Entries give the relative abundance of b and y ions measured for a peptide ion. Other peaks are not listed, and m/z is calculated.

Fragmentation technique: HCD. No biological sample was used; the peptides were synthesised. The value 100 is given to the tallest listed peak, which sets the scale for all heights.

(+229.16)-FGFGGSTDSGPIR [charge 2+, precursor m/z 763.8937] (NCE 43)
- 175.119	44 y(1)
- 288.203	1 y(2)
- 377.239	22 b(1)
- 385.256	6 y(3)
- 434.260	19 b(2)
- 442.277	11 y(4)
- 529.309	100 y(5)
- 581.328	11 b(3)
- 638.350	8 b(4)
- 644.336	4 y(6)
- 695.371	11 b(5)
- 745.384	2 y(7)
- 782.403	8 b(6)
- 832.416	1 y(8)
- 883.451	3 b(7)
- 889.437	2 y(9)
- 946.459	5 y(10)
- 998.478	14 b(8)
- 1085.510	4 b(9)
- 1093.527	2 y(11)
- 1142.532	9 b(10)
- 1150.549	7 y(12)

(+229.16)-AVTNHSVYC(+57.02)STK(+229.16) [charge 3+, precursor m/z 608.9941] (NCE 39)
- 301.207	6 b(1)
- 376.276	27 y(1)
- 376.716	57 b(5)++
- 400.276	8 b(2)
- 420.232	75 b(6)++
- 469.766	7 b(7)++
- 477.323	19 y(2)
- 501.323	15 b(3)
- 551.298	4 b(8)++
- 564.355	40 y(3)
- 615.366	100 b(4)
- 724.386	47 y(4)
- 752.425	5 b(5)
- 839.457	5 b(6)
- 887.449	56 y(5)
- 986.518	16 y(6)
- 1073.550	8 y(7)

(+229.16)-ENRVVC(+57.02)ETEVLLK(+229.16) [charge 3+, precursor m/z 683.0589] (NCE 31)
- 376.276	75 y(1)
- 489.360	75 y(2)
- 558.787	25 b(7)++
- 602.444	75 y(3)
- 673.832	100 b(9)++
- 701.512	50 y(4)
- 723.366	100 b(10)++
- 779.908	75 b(11)++
- 836.451	25 b(12)++

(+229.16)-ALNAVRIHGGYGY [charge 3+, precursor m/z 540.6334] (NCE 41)
- 182.081	100 y(1)
- 239.103	41 y(2)
- 301.207	38 b(1)
- 414.291	28 b(2)
- 427.774	89 b(6)++
- 484.316	73 b(7)++
- 528.334	29 b(3)
- 552.846	22 b(8)++
- 581.356	26 b(9)++
- 599.371	37 b(4)
- 609.867	95 b(10)++
- 691.399	9 b(11)++
- 698.440	18 b(5)
- 719.909	6 b(12)++

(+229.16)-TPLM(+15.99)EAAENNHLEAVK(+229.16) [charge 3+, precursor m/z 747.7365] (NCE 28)
- 331.218	45 b(1)
- 376.276	45 y(1)
- 463.287	23 y(6)++
- 475.344	28 y(2)
- 520.309	6 y(7)++
- 541.355	4 b(3)
- 546.381	47 y(3)
- 577.330	11 y(8)++
- 641.851	4 y(9)++
- 675.424	100 y(4)
- 688.390	4 b(4)
- 712.888	6 y(11)++
- 783.893	26 b(12)++
- 788.508	66 y(5)
- 817.433	13 b(5)
- 848.414	17 b(13)++
- 883.933	9 b(14)++
- 888.470	6 b(6)
- 925.567	9 y(6)
- 933.467	4 b(15)++
- 955.996	9 y(15)++
- 959.507	6 b(7)
- 1039.610	2 y(7)
- 1088.550	6 b(8)
- 1202.592	4 b(9)
- 1316.635	11 b(10)

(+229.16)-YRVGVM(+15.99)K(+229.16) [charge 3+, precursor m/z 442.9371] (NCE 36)
- 262.159	6 y(2)++
- 275.171	57 b(2)++
- 311.693	4 y(3)++
- 324.705	2 b(3)++
- 353.216	15 b(4)++
- 376.276	100 y(1)
- 393.234	21 b(1)
- 402.750	11 b(5)++
- 467.789	4 y(6)++
- 476.268	9 b(6)++
- 523.311	43 y(2)
- 549.335	15 b(2)
- 622.380	11 y(3)
- 679.401	9 y(4)
- 705.424	4 b(4)
- 804.493	6 b(5)

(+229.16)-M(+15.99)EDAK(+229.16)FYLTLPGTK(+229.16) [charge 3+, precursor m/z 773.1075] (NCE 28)
- 316.202	10 y(4)++
- 372.744	1 y(5)++
- 376.276	5 y(1)
- 377.206	2 b(1)
- 506.248	1 b(2)
- 525.289	4 b(5)++
- 534.345	6 y(3)
- 598.823	6 b(6)++
- 621.275	8 b(3)
- 631.398	100 y(4)
- 680.355	14 b(7)++
- 736.897	23 b(8)++
- 744.482	10 y(5)
- 787.420	31 b(9)++
- 813.505	1 y(10)++
- 843.962	44 b(10)++
- 845.529	10 y(6)
- 849.024	18 y(11)++
- 906.537	1 y(12)++
- 958.613	4 y(7)
- 971.059	3 y(13)++
- 1121.677	2 y(8)

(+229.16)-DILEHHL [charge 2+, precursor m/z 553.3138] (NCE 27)
- 269.161	76 y(2)
- 345.197	4 b(1)
- 406.220	17 y(3)
- 419.237	16 b(5)++
- 458.281	4 b(2)
- 487.766	100 b(6)++
- 571.365	6 b(3)
- 700.408	33 b(4)
- 761.430	1 y(6)
- 837.467	62 b(5)

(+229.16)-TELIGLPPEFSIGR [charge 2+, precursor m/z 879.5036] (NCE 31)
- 175.119	7 y(1)
- 232.140	3 y(2)
- 331.218	13 b(1)
- 432.257	6 y(4)
- 460.260	33 b(2)
- 573.345	41 b(3)
- 579.325	22 y(5)
- 686.429	41 b(4)
- 743.450	42 b(5)
- 805.420	6 y(7)
- 856.534	100 b(6)
- 902.473	100 y(8)
- 953.587	2 b(7)
- 1015.557	9 y(9)
- 1072.579	50 y(10)
- 1179.682	8 b(9)
- 1185.663	25 y(11)
- 1298.747	18 y(12)
- 1326.751	2 b(10)
- 1413.783	2 b(11)
- 1427.789	11 y(13)
- 1583.888	3 b(13)

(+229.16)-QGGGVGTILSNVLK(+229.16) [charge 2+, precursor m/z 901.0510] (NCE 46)
- 358.229	86 b(1)
- 376.276	100 y(1)
- 415.250	33 b(2)
- 472.272	43 b(3)
- 489.360	54 y(2)
- 529.293	93 b(4)
- 588.428	16 y(3)
- 628.362	54 b(5)
- 685.383	63 b(6)
- 702.471	10 y(4)
- 786.431	94 b(7)
- 789.503	17 y(5)
- 899.515	36 b(8)
- 902.587	8 y(6)
- 1012.599	15 b(9)
- 1015.671	2 y(7)
- 1099.631	7 b(10)
- 1173.740	2 y(9)
- 1213.674	10 b(11)
- 1312.742	2 b(12)

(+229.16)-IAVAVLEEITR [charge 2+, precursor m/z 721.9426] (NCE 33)
- 175.119	42 y(1)
- 343.254	59 b(1)
- 389.251	21 y(3)
- 414.291	49 b(2)
- 513.360	31 b(3)
- 518.293	33 y(4)
- 584.397	42 b(4)
- 683.465	49 b(5)
- 760.420	7 y(6)
- 796.549	20 b(6)
- 859.488	18 y(7)
- 925.592	24 b(7)
- 930.525	44 y(8)
- 1029.594	37 y(9)
- 1054.635	41 b(8)
- 1100.631	100 y(10)

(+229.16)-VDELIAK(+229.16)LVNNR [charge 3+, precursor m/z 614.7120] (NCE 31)
- 175.119	2 y(1)
- 329.239	1 b(1)
- 444.266	3 b(2)
- 522.330	1 y(7)++
- 573.308	2 b(3)
- 614.389	28 b(7)++
- 615.357	100 y(5)
- 635.414	2 y(9)++
- 670.931	2 b(8)++
- 686.392	2 b(4)
- 699.935	4 y(10)++
- 720.466	2 b(9)++
- 757.449	2 y(11)++
- 777.487	1 b(10)++
- 834.508	2 b(11)++

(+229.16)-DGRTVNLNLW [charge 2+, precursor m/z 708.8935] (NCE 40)
- 205.097	25 y(1)
- 318.181	10 y(2)
- 345.197	16 b(1)
- 379.722	3 b(5)++
- 402.219	2 b(2)
- 436.743	35 b(6)++
- 493.285	18 b(7)++
- 550.307	100 b(8)++
- 558.320	3 b(3)
- 606.849	10 b(9)++
- 659.367	1 b(4)
- 758.436	2 b(5)
- 872.479	6 b(6)
- 985.563	3 b(7)
- 1072.590	12 y(9)
- 1099.606	10 b(8)

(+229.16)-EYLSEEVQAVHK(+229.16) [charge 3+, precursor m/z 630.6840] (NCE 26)
- 257.171	44 y(2)++
- 306.705	19 y(3)++
- 342.224	17 y(4)++
- 359.213	3 b(1)
- 376.276	34 y(1)
- 406.253	14 y(5)++
- 455.787	15 y(6)++
- 513.335	100 y(2)
- 520.309	6 y(7)++
- 522.276	2 b(2)
- 612.403	31 y(3)
- 628.346	2 y(9)++
- 635.360	10 b(3)
- 683.440	29 y(4)
- 722.392	7 b(4)
- 757.888	18 b(11)++
- 766.420	4 y(11)++
- 811.499	13 y(5)
- 851.435	15 b(5)
- 910.567	2 y(6)
- 980.477	51 b(6)
- 1079.546	28 b(7)
- 1207.604	9 b(8)
- 1278.641	12 b(9)
- 1377.710	11 b(10)